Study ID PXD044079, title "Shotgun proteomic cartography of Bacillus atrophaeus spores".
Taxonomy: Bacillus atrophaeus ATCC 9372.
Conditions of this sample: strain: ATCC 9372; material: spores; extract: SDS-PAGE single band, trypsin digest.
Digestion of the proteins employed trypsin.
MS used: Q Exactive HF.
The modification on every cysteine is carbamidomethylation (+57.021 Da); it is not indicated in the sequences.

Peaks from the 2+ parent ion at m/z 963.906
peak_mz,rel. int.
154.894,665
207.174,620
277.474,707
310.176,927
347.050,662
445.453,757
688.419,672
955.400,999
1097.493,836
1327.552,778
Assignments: 310.18 (y(2) +YK) | 1097.49 (y(9)) | 955.40 (parent-NH3++)
Candidate: DKEGGNNDTGWENAEYK
Reliability: tentative
Precursor neutral mass: 1925.797 Da